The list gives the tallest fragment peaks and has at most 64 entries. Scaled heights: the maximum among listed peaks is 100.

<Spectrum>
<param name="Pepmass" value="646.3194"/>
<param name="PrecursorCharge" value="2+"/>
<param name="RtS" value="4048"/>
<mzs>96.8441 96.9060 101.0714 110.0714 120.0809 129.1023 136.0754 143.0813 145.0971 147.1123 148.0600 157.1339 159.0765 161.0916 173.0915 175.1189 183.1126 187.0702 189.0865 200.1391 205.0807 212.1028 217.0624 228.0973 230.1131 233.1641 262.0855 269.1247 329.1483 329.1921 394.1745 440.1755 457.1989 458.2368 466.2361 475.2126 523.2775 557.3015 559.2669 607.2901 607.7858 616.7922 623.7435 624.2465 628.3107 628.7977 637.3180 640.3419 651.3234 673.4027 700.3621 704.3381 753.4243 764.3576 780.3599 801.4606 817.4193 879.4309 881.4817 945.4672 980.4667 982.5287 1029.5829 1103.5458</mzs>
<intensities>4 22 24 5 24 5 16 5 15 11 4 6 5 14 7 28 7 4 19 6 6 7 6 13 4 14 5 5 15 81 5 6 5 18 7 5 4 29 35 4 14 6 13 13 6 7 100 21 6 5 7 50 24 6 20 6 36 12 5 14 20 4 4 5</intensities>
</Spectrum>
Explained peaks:
imm Q	101.0714
internal-GT	159.0765
a2	161.0916
y1	175.1189
b2	189.0865
internal-TQ-H2O	212.1028
b3-H2O	228.0973
internal-TQ	230.1131
b4-H2O	329.1483
y3	329.1921
b5-H2O	457.1989
y4	458.2368
b5	475.2126
y5	557.3015
parent-H2O^2+	637.3180
y6-CH4SO	640.3419
y6	704.3381
y7-CH4SO	753.4243
y7	817.4193
y8-CH4SO	881.4817
y9-CH4SO	982.5287
y10	1103.5458
Leading candidate: TSGTQIM[Oxidation]VEPGR [0.99]
Modifications: oxidation on M7
Chemical formula: C52H90N16O20S
Mass error: +0.3 ppm
Cleavage: one end was not made by the enzyme
Order taken from the database: T1-S2, G3-Q5, P10-G11

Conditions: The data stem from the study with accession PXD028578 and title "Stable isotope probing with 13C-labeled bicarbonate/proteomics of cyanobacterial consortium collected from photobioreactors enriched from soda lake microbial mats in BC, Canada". This sample is of Phormidium sp. OSCR origin. Conditions of this sample: material: cell pellet; treatment: 13C-bicarbonate (2% 13C); setting: stirred photobioreactor, 16:8 h light:dark. Digestion enzyme: trypsin. Spectra were acquired by HCD fragmentation; the instrument was Q Exactive.